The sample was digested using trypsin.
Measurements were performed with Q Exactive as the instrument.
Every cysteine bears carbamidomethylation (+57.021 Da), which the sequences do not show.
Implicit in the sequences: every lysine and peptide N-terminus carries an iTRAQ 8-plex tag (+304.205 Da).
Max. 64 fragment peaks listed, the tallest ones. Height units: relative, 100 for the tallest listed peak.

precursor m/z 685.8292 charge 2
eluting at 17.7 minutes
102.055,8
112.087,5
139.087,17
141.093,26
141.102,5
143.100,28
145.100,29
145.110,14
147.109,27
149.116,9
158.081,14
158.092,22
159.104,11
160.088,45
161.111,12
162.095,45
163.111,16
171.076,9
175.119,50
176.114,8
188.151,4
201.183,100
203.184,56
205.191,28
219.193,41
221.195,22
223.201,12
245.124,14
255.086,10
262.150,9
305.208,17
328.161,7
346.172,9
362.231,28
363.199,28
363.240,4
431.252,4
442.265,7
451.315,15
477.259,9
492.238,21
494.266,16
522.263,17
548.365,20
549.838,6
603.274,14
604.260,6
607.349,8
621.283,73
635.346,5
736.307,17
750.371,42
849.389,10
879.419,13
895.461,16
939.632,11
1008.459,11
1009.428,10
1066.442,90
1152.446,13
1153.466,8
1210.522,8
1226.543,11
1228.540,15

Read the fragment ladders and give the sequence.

The 2+ precursor at m/z 685.8292 corresponds to a neutral mass of 1369.644 Da.

y ions in order from the C-terminus, measured from water plus a proton (19.018):
y1 175.119: +156.101 = R
y2 262.150: +87.031 = S
y3 363.199: +101.049 = T
y4 492.238: +129.039 = E
y5 621.283: +129.045 = E
y6 736.307: +115.024 = D
y7 849.389: +113.082 = L/I
y8 1009.428: +160.039 = C(+57.02)
Final y -> MH+: 361.22 = G with the terminal +304.21

The b ladder begins at 1.007 (a proton) and is read from the N-terminus:
b1 362.231: +361.224 = G with the terminal +304.21
b2 522.263: +160.032 = C(+57.02)
b3 635.346: +113.083 = L/I
b4 750.371: +115.025 = D
b5 879.419: +129.048 = E
b6 1008.459: +129.040 = E
Delta (MH+ - H2O - last b): 344.18 = a gap (residues unknown)

Peptide matched to the spectrum: GCLDEETSR, computed mass 1369.645 Da. The mass differences alone cannot distinguish L from I.

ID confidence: near certain
Annotation:
175.119 y1
262.150 y2
363.199 y3
492.238 y4
621.283 y5
736.307 y6
849.389 y7
1009.428 y8
362.231 b1
522.263 b2
635.346 b3
750.371 b4
879.419 b5
1008.459 b6
158.092 y1-NH3
245.124 y2-NH3
346.172 y3-NH3
603.274 y5-H2O
604.260 y5-NH3
494.266 a2
607.349 a3
102.055 E immonium
112.087 R-NH3 immonium